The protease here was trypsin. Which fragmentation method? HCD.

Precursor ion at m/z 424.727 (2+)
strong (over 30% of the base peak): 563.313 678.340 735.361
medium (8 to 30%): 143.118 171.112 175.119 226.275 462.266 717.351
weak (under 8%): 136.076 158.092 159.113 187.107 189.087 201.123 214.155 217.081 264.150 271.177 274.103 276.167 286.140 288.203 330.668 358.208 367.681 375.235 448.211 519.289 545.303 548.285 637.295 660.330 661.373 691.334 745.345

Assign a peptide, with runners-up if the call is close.
- LGDTSSLR (prob. 99%)

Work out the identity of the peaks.
735.361 y7; 563.313 y5; 678.340 y6; 462.266 y4; 171.112 b2; 143.118 a2; 717.351 y7-H2O; 175.119 y1; 286.140 b3; 375.235 y3; 660.330 y6-H2O; 358.208 y3-NH3; 189.087 int. TS; 217.081 int. DT; 545.303 y5-H2O; 288.203 y2; 274.103 int. GDT; 330.668 y6-H2O++; 271.177 y2-NH3; 158.092 y1-NH3; 201.123 int. SL

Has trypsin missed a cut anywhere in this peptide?
None.